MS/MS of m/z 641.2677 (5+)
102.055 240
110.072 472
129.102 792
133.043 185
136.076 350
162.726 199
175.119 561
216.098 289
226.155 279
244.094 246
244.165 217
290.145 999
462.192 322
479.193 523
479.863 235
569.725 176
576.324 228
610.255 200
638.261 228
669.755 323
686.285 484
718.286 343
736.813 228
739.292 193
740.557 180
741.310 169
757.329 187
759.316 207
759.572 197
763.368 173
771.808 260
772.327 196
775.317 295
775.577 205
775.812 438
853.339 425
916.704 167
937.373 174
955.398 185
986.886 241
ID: NEC[+57.0215]NQC[+57.0215]KAPKPDGPGGGPGGSHM[+15.9949]GGNYGDDR (0.90)
Chemical formula: C126H192N44O49S3; Monoisotopic mass: 3201.3047 Da; Precursor error: -0.8 ppm; Explained intensity: 61%; Bond coverage: 10 of 30; Protein match: RNA-binding protein FUS (FUS, P35637); Residues: 442-472; Neutral mass: 3201.302 Da
Identified fragments:
  102.055 Imm-E
  110.072 Imm-H
  133.043 Imm-C(cam)
  136.076 Imm-Y
  175.119 y1
  216.098 a2
  226.155 PK internal
  244.094 b2
  290.145 y2
  462.192 y4
  479.193 y14+++
  669.755 y13++
  686.285 y14-CH4SO++
  718.286 y14++
  739.292 y6
  741.310 b13-H2O++
  775.317 y16++
  775.812 y16++ M+1
  853.339 y8
  986.886 y21++

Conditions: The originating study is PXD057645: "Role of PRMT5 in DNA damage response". Species of origin: Homo sapiens. Conditions of this sample: treatment: untreated. Peptides were generated by digestion with trypsin. Fragmentation was carried out by HCD, with Orbitrap Exploris 240 as the instrument.